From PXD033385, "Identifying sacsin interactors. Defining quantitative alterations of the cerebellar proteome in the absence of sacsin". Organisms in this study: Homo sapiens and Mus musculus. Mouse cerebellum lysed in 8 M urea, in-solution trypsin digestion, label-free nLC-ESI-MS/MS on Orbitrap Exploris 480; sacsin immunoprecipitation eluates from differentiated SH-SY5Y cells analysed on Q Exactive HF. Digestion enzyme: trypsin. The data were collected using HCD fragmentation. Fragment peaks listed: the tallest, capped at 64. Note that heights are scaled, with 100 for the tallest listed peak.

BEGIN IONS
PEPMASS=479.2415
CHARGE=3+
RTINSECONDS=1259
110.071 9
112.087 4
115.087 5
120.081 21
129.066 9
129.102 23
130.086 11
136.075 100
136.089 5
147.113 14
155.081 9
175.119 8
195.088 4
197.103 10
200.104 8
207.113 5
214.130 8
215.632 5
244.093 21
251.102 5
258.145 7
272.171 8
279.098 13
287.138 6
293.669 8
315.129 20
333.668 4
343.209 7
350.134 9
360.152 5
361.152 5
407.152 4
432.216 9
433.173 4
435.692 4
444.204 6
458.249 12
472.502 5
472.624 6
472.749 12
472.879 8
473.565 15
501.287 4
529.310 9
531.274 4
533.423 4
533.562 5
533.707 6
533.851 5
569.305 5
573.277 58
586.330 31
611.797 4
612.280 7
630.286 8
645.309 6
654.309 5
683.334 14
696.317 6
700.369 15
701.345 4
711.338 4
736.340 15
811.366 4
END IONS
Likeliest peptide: GRPFDYNGPREK
Confidence: very high, 99%
PTMs: none
Elemental formula: C63H94N20O19
Monoisotopic mass: 1434.7004 Da
Precursor error: +1.6 ppm
Intensity explained: 62%
Bonds covered: 7 of 11
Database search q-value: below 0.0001
Protein's organism: Mus musculus
Observed mass: 1434.703 Da
Order not fixed by the main ion series: G1-R2, P3-F4, P9-E11
Assignments:
136.075 imm Y
573.277 b5
586.330 y5
129.102 y1-H2O
120.081 imm F
736.340 b6
473.565 precursor-NH3(3+)
700.369 y6
147.113 y1
279.098 internal-DY
458.249 b4
130.086 y1-NH3
197.103 b2-NH3
432.216 y7(2+)
155.081 internal-GP
529.310 y4
214.130 b2
293.669 y5(2+)
258.145 y2-H2O
287.138 b5(2+)
645.309 b11(2+)
569.305 y5-NH3
360.152 internal-PFD
251.102 internal-DY-CO
611.797 y10(2+)
112.087 imm R-NH3